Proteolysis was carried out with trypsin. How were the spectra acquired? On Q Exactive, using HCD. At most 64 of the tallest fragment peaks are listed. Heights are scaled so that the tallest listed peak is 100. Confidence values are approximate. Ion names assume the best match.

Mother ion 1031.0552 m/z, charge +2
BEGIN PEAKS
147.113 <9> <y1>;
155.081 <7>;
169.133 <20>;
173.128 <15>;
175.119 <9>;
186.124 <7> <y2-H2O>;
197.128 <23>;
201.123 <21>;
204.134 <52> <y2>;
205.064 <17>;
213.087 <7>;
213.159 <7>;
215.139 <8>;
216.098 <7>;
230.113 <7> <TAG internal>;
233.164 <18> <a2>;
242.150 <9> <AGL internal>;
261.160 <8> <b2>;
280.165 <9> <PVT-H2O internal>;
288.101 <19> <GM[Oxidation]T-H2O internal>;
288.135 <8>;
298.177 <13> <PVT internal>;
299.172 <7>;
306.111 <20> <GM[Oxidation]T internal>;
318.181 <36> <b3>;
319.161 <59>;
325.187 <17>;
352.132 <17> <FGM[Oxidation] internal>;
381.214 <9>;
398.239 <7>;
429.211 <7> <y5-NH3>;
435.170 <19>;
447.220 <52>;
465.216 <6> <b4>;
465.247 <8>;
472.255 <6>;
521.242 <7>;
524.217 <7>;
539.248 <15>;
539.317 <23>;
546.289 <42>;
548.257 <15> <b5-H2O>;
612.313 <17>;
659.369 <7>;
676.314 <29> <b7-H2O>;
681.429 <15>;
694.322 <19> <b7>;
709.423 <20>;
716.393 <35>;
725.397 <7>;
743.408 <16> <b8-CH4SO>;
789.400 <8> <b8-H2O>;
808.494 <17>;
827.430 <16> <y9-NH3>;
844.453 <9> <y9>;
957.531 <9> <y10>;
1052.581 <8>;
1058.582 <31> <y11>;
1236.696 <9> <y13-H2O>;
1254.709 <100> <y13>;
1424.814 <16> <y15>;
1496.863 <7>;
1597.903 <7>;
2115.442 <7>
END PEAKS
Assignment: IFGM[Oxidation]TAGLPVTLEGLVGANGK
Probability: 99%
Molecular formula: C92H153N23O28S; Calculated monoisotopic mass: 2060.0976 Da; Explained intensity: 47%